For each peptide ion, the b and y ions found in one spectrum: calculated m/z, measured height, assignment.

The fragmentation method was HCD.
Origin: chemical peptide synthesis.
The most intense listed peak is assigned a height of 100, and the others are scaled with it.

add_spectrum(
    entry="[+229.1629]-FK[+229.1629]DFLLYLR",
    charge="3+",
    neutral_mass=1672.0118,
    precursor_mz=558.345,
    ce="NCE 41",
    moz=[1109.676, 939.530, 824.503, 749.957, 693.415, 677.434, 648.898, 611.884, 564.350, 555.342, 498.800, 451.266, 425.265, 377.239, 288.203, 175.119],
    rel_int=[4, 13, 48, 13, 19, 4, 4, 56, 15, 98, 67, 11, 100, 11, 9, 78],
    label=["b5", "y7", "y6", "b8^2", "b7^2", "y5", "y8^2", "b6^2", "y4", "b5^2", "b4^2", "y3", "b3^2", "b1", "y2", "y1"]
)

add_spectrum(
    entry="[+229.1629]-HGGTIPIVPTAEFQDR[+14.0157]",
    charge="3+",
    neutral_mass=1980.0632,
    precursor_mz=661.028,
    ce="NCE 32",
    moz=[1286.674, 1189.621, 1076.537, 1004.609, 977.469, 905.541, 880.416, 792.457, 779.368, 708.331, 695.404, 643.841, 582.320, 579.289, 538.772, 502.808, 489.238, 481.272, 453.274, 432.220, 396.732, 367.229, 348.206, 304.162, 291.664, 189.135],
    rel_int=[4, 2, 8, 20, 100, 27, 16, 2, 18, 8, 74, 1, 22, 10, 4, 3, 41, 2, 17, 3, 29, 4, 31, 1, 4, 12],
    label=["y11", "y10", "y9", "b8", "y8", "b7", "y7", "b6", "y6", "y5", "b5", "y11^2", "b4", "y4", "y9^2", "b8^2", "y8^2", "b3", "b7^2", "y3", "b6^2", "b1", "b5^2", "y2", "b4^2", "y1"]
)

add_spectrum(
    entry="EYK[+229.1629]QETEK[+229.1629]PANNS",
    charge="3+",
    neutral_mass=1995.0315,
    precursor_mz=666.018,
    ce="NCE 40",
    moz=[1137.562, 1089.574, 907.472, 859.484, 778.430, 747.914, 650.371, 502.226],
    rel_int=[48, 43, 40, 63, 40, 100, 99, 98],
    label=["b7", "y8", "b5", "y6", "b4", "b8^2", "b3", "y5"]
)